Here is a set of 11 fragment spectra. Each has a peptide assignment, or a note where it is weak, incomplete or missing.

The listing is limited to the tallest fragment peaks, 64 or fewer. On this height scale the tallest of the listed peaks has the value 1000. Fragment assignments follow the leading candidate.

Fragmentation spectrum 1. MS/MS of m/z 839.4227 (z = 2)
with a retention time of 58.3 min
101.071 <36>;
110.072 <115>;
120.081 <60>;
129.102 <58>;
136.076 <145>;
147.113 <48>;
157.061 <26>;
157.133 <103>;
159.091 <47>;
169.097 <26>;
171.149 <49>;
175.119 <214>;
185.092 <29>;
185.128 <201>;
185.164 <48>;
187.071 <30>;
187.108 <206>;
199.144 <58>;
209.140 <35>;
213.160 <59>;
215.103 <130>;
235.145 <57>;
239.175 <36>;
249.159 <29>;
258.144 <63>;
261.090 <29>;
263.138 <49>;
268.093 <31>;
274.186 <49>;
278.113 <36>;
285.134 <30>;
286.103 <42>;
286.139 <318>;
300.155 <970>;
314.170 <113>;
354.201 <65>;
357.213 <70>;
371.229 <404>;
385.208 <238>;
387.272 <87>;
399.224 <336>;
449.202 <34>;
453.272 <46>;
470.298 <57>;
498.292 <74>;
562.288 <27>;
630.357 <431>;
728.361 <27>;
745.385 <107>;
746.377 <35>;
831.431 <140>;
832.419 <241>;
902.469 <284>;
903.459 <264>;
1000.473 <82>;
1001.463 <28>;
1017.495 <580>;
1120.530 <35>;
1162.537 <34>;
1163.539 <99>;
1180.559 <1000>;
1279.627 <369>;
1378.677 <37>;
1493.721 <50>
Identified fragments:
| m/z | ion |
|---|---|
| 175.119 | y1 |
| 274.186 | y2 |
| 387.272 | y3 |
| 630.357 | y5 |
| 745.385 | y6 |
| 832.419 | y7 |
| 903.459 | y8 |
| 1017.495 | y9 |
| 1180.559 | y10 |
| 1279.627 | y11 |
| 1493.721 | y13 |
| 185.128 | b2 |
| 300.155 | b3 |
| 399.224 | b4 |
| 498.292 | b5 |
| 1162.537 | b11 |
| 728.361 | y6-NH3 |
| 1000.473 | y9-NH3 |
| 1163.539 | y10-NH3 |
| 157.133 | a2 |
| 371.229 | a4 |
| 470.298 | a5 |
| 171.149 | internal-VV-CO |
| 185.164 | internal-LV-CO |
| 187.071 | internal-AD |
| 187.108 | internal-DV-CO |
| 199.144 | internal-VV |
| 213.160 | internal-LV |
| 215.103 | internal-DV |
| 235.145 | internal-VY-CO |
| 263.138 | internal-VY |
| 278.113 | internal-YN |
| 286.139 | internal-ADV |
| 314.170 | internal-DVV |
| 385.208 | internal-ADVV |
| 136.076 | immonium Y |
Best match: IADVVYNASN[Deamidated]NELVR
ID confidence: secure, 98%
Cleavages seen: 13 of 14
Source protein: Small ribosomal subunit protein eS8 (RpS8, Q8MLY8)
Protein's organism: Drosophila melanogaster

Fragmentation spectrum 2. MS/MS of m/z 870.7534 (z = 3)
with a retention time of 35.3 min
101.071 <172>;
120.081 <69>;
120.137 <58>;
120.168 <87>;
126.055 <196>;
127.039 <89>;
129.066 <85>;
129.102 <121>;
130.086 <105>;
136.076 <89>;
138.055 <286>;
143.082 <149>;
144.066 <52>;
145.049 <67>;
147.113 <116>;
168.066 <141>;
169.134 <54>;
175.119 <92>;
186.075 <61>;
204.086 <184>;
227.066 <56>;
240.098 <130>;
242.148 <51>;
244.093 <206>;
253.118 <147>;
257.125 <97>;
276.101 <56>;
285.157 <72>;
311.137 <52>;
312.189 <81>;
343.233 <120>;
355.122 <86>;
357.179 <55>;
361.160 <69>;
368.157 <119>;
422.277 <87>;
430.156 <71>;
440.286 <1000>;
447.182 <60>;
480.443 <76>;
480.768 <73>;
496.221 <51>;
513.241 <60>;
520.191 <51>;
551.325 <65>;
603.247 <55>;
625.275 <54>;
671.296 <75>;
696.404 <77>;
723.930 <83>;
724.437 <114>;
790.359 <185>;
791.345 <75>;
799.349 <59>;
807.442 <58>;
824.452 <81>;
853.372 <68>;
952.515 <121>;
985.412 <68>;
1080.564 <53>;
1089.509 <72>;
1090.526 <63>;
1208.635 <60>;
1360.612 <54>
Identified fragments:
| m/z | ion |
|---|---|
| 147.113 | y1 |
| 343.233 | y3 |
| 440.286 | y4 |
| 696.404 | y6 |
| 824.452 | y7 |
| 952.515 | y8 |
| 1080.564 | y9 |
| 1208.635 | y10 |
| 430.156 | b4 |
| 671.296 | b6 |
| 799.349 | b7 |
| 129.102 | y1-H2O |
| 130.086 | y1-NH3 |
| 422.277 | y4-H2O |
| 551.325 | y5-NH3 |
| 807.442 | y7-NH3 |
| 853.372 | b8-NH3 |
| 513.241 | internal-QQQQ |
| 101.071 | immonium Q |
Best match: ADQDQLQAQM[Oxidation]QQQQQQQQPPVK picked at isotope +1
ID confidence: secure, 98%
Cleavages seen: 11 of 21
Source protein: Zinc finger protein swm (swm, Q9VIV2)
Protein's organism: Drosophila melanogaster

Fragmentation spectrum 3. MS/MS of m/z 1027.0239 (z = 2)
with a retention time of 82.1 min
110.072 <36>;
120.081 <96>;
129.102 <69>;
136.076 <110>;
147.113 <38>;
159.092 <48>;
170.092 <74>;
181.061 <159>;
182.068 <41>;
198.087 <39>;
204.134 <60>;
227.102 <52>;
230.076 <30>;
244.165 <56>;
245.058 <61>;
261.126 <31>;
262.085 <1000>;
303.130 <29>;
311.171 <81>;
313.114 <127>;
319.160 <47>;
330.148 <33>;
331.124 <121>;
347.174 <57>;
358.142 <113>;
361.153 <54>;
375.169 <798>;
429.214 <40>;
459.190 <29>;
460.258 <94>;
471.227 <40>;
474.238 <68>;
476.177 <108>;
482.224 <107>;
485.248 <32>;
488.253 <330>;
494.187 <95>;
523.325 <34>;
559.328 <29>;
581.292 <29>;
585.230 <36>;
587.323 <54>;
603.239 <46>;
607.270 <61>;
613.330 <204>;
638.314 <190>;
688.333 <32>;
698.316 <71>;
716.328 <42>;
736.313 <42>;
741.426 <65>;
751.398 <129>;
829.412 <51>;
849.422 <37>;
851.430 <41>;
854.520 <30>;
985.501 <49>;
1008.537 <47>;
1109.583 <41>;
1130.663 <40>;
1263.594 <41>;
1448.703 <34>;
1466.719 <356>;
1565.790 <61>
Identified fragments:
| m/z | ion |
|---|---|
| 147.113 | y1 |
| 204.134 | y2 |
| 319.160 | y3 |
| 482.224 | y4 |
| 581.292 | y5 |
| 638.314 | y6 |
| 751.398 | y7 |
| 1008.537 | y10 |
| 1109.583 | y11 |
| 1466.719 | y14 |
| 1565.790 | y15 |
| 262.085 | b2 |
| 375.169 | b3 |
| 488.253 | b4 |
| 587.323 | b5 |
| 129.102 | y1-H2O |
| 1448.703 | y14-H2O |
| 198.087 | b2-CH4SO |
| 245.058 | b2-NH3 |
| 311.171 | b3-CH4SO |
| 358.142 | b3-NH3 |
| 471.227 | b4-NH3 |
| 523.325 | b5-CH4SO |
| 347.174 | a3 |
| 460.258 | a4 |
| 559.328 | a5 |
| 227.102 | internal-PE |
| 261.126 | internal-M[Oxidation]I |
| 459.190 | internal-PEMT |
| 603.239 | internal-PEMTGS |
| 136.076 | immonium Y |
Best match: NM[Oxidation]IIVPEMTGSIIGVYN[Deamidated]GK
ID confidence: secure, 99%
Cleavages seen: 13 of 18
Source protein: 40S ribosomal protein S15 (RpS15, Q7JZW2)
Protein's organism: Drosophila melanogaster

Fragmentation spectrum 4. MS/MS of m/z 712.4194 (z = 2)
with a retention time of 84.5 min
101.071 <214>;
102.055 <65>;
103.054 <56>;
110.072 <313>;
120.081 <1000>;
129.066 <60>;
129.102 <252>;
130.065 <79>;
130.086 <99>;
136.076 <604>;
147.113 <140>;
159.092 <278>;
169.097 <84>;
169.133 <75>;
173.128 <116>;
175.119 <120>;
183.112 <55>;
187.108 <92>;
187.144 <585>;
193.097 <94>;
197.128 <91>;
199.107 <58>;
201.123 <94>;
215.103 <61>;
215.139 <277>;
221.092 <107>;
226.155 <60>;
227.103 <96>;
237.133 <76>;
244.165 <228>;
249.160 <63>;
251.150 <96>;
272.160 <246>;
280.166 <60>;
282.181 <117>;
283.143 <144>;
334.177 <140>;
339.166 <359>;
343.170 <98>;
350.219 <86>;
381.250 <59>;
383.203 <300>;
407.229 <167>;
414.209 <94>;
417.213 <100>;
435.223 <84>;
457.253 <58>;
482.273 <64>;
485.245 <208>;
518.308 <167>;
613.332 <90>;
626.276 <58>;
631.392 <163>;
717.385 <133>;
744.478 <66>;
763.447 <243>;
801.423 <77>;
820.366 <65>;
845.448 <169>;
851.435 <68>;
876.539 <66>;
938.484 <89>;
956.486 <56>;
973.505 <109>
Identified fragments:
| m/z | ion |
|---|---|
| 383.203 | y3 |
| 482.273 | y4 |
| 763.447 | y7 |
| 876.539 | y8 |
| 215.139 | b2 |
| 272.160 | b3 |
| 435.223 | b4 |
| 197.128 | b2-H2O |
| 417.213 | b4-H2O |
| 187.144 | a2 |
| 244.165 | a3 |
| 407.229 | a4 |
| 282.181 | internal-LPA |
| 334.177 | internal-LGY |
| 350.219 | internal-IVH |
| 381.250 | internal-PAIV |
| 518.308 | internal-PAIVH |
| 631.392 | internal-PAIVHI |
| 110.072 | immonium H |
| 136.076 | immonium Y |
Best match: TLGYILPAIVHIN
ID confidence: secure, 99%
Cleavages seen: 7 of 12
Peptide ends: one end was not made by the enzyme

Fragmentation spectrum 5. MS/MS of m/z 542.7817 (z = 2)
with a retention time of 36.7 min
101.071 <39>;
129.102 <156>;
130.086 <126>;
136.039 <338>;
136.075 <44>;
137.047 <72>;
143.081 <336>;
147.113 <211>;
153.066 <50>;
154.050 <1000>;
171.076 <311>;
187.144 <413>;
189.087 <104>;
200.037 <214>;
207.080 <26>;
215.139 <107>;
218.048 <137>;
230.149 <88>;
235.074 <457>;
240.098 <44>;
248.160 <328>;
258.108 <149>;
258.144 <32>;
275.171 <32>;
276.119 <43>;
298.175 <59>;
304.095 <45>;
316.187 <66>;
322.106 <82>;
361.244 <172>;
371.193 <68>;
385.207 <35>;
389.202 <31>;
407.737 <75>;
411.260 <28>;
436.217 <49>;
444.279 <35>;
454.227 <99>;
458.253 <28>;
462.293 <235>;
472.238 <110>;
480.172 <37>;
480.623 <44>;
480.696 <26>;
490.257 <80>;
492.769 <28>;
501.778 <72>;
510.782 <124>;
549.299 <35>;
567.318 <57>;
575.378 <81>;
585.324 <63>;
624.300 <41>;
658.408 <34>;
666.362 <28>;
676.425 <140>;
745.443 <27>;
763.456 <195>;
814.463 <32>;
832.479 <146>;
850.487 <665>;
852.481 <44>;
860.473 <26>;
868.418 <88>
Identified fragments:
| m/z | ion |
|---|---|
| 147.113 | y1 |
| 248.160 | y2 |
| 361.244 | y3 |
| 462.293 | y4 |
| 575.378 | y5 |
| 676.425 | y6 |
| 763.456 | y7 |
| 850.487 | y8 |
| 235.074 | b2 |
| 322.106 | b3 |
| 129.102 | y1-H2O |
| 130.086 | y1-NH3 |
| 230.149 | y2-H2O |
| 444.279 | y4-H2O |
| 658.408 | y6-H2O |
| 745.443 | y7-H2O |
| 832.479 | y8-H2O |
| 490.257 | y9-H2O²⁺ |
| 171.076 | b2-CH4SO |
| 258.108 | b3-CH4SO |
| 304.095 | b3-H2O |
| 207.080 | a2 |
| 510.782 | p-CH4SO²⁺ |
| 276.119 | internal-SST |
| 298.175 | internal-TLT-H2O |
| 316.187 | internal-TLT |
| 389.202 | internal-SSTL |
Best match: SM[Oxidation]SSTLTLTK
ID confidence: secure, 99%
Cleavages seen: 8 of 9
Peptide ends: one end was not made by the enzyme

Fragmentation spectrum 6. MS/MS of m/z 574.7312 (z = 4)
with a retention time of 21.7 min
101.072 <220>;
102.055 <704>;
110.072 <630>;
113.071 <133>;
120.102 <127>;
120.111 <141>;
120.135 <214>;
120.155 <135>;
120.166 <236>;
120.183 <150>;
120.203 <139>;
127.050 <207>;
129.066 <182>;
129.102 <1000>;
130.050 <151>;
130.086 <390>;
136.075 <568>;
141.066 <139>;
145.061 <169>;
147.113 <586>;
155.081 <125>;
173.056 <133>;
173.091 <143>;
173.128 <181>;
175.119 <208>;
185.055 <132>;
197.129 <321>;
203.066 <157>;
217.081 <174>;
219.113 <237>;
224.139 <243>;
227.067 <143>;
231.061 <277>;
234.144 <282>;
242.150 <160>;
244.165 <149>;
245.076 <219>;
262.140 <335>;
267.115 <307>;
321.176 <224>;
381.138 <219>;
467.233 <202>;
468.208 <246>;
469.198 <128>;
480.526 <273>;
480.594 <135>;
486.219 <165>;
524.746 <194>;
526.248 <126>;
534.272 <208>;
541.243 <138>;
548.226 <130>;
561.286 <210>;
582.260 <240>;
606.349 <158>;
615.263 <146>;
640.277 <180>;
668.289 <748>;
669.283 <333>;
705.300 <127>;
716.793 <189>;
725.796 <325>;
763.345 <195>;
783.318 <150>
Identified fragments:
| m/z | ion |
|---|---|
| 147.113 | y1 |
| 262.140 | y2 |
| 467.233 | y7²⁺ |
| 524.746 | y8²⁺ |
| 582.260 | y9²⁺ |
| 668.289 | y11²⁺ |
| 725.796 | y12²⁺ |
| 783.318 | y13²⁺ |
| 242.150 | b2 |
| 486.219 | b4 |
| 615.263 | b5 |
| 129.102 | y1-H2O |
| 130.086 | y1-NH3 |
| 716.793 | y12-H2O²⁺ |
| 224.139 | b2-H2O |
| 468.208 | b4-H2O |
| 469.198 | b4-NH3 |
| 101.072 | a1 |
| 102.055 | immonium E |
Best match: QLEDEDDDGDDDEERKEDK picked at isotope +1
ID confidence: secure, 99%
Cleavages seen: 11 of 18
Source protein: LD45152p (Sf3b2, Q9VQK7)
Protein's organism: Drosophila melanogaster

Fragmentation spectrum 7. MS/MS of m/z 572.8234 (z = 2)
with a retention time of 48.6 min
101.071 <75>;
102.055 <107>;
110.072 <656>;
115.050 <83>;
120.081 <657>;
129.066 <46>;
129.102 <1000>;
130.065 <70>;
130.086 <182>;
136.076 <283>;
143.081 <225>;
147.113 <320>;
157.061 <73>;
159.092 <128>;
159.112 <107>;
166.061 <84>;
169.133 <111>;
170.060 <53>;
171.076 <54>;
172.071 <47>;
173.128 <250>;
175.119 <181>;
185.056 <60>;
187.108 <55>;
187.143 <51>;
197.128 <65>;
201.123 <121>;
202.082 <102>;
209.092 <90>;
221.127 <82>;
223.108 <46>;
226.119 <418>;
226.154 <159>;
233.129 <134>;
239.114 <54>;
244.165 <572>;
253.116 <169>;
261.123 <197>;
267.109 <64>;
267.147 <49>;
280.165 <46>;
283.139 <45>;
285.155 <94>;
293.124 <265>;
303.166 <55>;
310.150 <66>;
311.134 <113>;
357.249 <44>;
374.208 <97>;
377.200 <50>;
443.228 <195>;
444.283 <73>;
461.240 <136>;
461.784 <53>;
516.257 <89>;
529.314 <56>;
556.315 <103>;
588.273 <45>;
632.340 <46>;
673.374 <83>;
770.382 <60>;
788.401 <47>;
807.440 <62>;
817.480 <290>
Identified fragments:
| m/z | ion |
|---|---|
| 147.113 | y1 |
| 244.165 | y2 |
| 357.249 | y3 |
| 444.283 | y4 |
| 817.480 | y7 |
| 172.071 | b2 |
| 588.273 | b5 |
| 788.401 | b7 |
| 129.102 | y1-H2O |
| 130.086 | y1-NH3 |
| 226.154 | y2-H2O |
| 310.150 | b3-H2O |
| 311.134 | b3-NH3 |
| 770.382 | b7-H2O |
| 374.208 | internal-PYI |
| 461.240 | internal-PYIS |
| 136.076 | immonium Y |
Best match: GNK[Formyl]PYISLPK
ID confidence: uncertain, 60%
Runners-up: [Formyl]-GNKPYISLPK - outside chance, 30%
The doubt is over which residue is modified.
Source protein: Small ribosomal subunit protein eS4 (RpS4, P41042)
Protein's organism: Drosophila melanogaster

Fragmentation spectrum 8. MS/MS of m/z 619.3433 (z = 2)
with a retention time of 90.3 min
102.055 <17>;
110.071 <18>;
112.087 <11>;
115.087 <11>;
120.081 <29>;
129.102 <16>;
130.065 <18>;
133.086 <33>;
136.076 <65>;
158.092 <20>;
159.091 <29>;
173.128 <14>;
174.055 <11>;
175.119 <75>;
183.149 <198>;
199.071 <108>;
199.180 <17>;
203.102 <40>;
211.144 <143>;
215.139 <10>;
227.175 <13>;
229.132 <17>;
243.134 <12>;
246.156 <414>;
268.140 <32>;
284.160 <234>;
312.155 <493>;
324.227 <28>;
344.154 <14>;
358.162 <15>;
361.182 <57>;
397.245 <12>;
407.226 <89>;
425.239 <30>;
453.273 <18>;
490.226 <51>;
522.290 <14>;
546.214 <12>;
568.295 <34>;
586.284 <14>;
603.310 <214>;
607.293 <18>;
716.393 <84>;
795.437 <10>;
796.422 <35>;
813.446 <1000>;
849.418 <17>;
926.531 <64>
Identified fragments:
| m/z | ion |
|---|---|
| 175.119 | y1 |
| 246.156 | y2 |
| 361.182 | y3 |
| 490.226 | y4 |
| 603.310 | y5 |
| 716.393 | y6 |
| 813.446 | y7 |
| 407.226 | y7²⁺ |
| 926.531 | y8 |
| 199.071 | b2 |
| 312.155 | b3 |
| 425.239 | b4 |
| 522.290 | b5 |
| 158.092 | y1-NH3 |
| 229.132 | y2-NH3 |
| 344.154 | y3-NH3 |
| 586.284 | y5-NH3 |
| 795.437 | y7-H2O |
| 796.422 | y7-NH3 |
| 284.160 | a3 |
| 397.245 | a4 |
| 183.149 | internal-IP-CO |
| 199.180 | internal-II-CO |
| 211.144 | internal-IP |
| 215.139 | internal-IE-CO |
| 227.175 | internal-II |
| 243.134 | internal-IE |
| 324.227 | internal-IIP |
| 358.162 | internal-IED |
| 453.273 | internal-PIIE |
| 568.295 | internal-PIIED |
| 102.055 | immonium E |
| 112.087 | immonium R-NH3 |
Best match: TN[Ammonia-loss]IIPIIEDAR
ID confidence: favoured, 75%

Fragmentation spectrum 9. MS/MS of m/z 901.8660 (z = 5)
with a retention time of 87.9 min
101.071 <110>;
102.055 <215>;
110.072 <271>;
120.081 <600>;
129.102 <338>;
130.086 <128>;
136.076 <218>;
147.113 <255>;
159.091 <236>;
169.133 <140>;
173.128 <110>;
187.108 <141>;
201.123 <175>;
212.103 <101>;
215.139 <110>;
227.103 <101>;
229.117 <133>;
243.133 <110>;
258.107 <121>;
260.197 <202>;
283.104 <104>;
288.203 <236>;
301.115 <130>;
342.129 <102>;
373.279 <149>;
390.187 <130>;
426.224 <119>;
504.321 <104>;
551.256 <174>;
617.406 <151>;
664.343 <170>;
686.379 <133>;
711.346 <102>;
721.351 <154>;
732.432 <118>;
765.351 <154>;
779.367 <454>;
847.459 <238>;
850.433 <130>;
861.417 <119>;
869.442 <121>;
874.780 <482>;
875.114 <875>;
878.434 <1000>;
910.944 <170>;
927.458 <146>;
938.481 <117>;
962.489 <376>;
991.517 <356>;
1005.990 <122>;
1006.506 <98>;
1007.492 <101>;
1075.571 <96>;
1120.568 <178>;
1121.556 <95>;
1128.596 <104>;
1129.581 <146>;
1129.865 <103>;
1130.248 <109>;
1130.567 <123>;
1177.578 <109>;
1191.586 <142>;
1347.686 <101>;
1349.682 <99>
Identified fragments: no assignments
Best match: none found

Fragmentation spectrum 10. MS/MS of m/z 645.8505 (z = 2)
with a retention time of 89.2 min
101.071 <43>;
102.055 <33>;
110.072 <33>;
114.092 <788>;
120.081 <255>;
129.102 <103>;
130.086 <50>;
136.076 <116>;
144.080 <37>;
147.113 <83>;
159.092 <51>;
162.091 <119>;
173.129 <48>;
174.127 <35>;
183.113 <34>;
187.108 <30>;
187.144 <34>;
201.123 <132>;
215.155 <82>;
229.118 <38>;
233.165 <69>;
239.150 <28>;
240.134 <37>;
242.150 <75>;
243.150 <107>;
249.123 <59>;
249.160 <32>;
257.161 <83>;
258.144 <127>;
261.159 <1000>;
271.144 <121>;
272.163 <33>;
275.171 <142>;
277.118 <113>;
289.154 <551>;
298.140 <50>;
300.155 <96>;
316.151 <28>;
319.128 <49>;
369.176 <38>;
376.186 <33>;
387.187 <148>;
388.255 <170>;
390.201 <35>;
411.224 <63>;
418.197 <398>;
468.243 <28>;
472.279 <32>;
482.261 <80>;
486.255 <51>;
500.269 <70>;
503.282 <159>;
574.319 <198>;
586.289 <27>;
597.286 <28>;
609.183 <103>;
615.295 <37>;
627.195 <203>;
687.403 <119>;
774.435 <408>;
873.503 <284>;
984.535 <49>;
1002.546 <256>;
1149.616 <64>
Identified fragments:
| m/z | ion |
|---|---|
| 147.113 | y1 |
| 275.171 | y2 |
| 388.255 | y3 |
| 503.282 | y4 |
| 574.319 | y5 |
| 687.403 | y6 |
| 774.435 | y7 |
| 873.503 | y8 |
| 1002.546 | y9 |
| 1149.616 | y10 |
| 289.154 | b2 |
| 418.197 | b3 |
| 129.102 | y1-H2O |
| 130.086 | y1-NH3 |
| 257.161 | y2-H2O |
| 258.144 | y2-NH3 |
| 486.255 | y4-NH3 |
| 984.535 | y9-H2O |
| 271.144 | b2-H2O |
| 586.289 | b5-H2O |
| 114.092 | a1 |
| 261.159 | a2 |
| 390.201 | a3 |
| 173.129 | internal-SL-CO |
| 183.113 | internal-SL-H2O |
| 187.108 | internal-VS |
| 201.123 | internal-SL |
| 229.118 | internal-EV |
| 242.150 | internal-LQ |
| 249.123 | internal-FE-CO |
| 277.118 | internal-FE |
| 298.140 | internal-EVS-H2O |
| 300.155 | internal-LAD |
| 316.151 | internal-EVS |
| 376.186 | internal-FEV |
| 387.187 | internal-SLAD |
| 101.071 | immonium Q |
| 102.055 | immonium E |
| 120.081 | immonium F |
Best match: [Acetyl]-VFEVSLADLQK
ID confidence: probable, 85%
Cleavages seen: 10 of 10
Source protein: Small ribosomal subunit protein eS1 (RpS3A, P55830)
Protein's organism: Drosophila melanogaster

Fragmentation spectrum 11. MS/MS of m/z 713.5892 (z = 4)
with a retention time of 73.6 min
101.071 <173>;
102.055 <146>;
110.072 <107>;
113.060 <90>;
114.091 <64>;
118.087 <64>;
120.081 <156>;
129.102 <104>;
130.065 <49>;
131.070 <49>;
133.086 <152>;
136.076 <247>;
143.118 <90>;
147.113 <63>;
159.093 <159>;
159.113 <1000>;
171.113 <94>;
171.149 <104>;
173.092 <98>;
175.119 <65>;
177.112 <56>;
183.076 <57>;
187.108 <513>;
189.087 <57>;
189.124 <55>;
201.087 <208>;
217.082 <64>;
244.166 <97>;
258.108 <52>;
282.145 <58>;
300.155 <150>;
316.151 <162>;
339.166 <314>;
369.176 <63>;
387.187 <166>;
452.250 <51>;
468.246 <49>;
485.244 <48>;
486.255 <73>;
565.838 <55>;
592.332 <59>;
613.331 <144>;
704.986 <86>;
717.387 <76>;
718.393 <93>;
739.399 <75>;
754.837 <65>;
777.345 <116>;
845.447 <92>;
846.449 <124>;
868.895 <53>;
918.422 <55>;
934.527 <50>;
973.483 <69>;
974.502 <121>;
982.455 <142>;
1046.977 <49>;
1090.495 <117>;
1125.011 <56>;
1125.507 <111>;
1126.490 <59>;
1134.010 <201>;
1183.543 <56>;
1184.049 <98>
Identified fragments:
| m/z | ion |
|---|---|
| 118.087 | y1 |
| 189.124 | y2 |
| 739.399 | y7 |
| 754.837 | y13²⁺ |
| 868.895 | y15²⁺ |
| 918.422 | y16²⁺ |
| 982.455 | y18²⁺ |
| 1046.977 | y19²⁺ |
| 1090.495 | y20²⁺ |
| 1134.010 | y21²⁺ |
| 1183.543 | y22²⁺ |
| 187.108 | b2 |
| 316.151 | b3 |
| 387.187 | b4 |
| 486.255 | b5 |
| 973.483 | b19²⁺ |
| 171.113 | y2-H2O |
| 300.155 | y3-H2O |
| 1125.011 | y21-H2O²⁺ |
| 1125.507 | y21-NH3²⁺ |
| 369.176 | b4-H2O |
| 468.246 | b5-H2O |
| 159.113 | a2 |
| 173.092 | internal-EA-CO |
| 183.076 | internal-EA-H2O |
| 189.087 | internal-SE-CO |
| 201.087 | internal-EA |
| 217.082 | internal-SE |
| 258.108 | internal-QE |
| 101.071 | immonium Q |
| 102.055 | immonium E |
| 136.076 | immonium Y |
| 1184.049 | y22²⁺+i |
Best match: SVEAVVSSEGAVIDRPEGYEPPVQEAV plus a calcium ion in place of two protons (+37.947 Da), site not determined
ID confidence: probable, 90%
Source protein: Small ribosomal subunit protein eS1 (RpS3A, P55830)
Protein's organism: Drosophila melanogaster

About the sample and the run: Taxon: Drosophila melanogaster. The enzyme used for digestion was trypsin. Instrument = Q Exactive; fragmentation = HCD.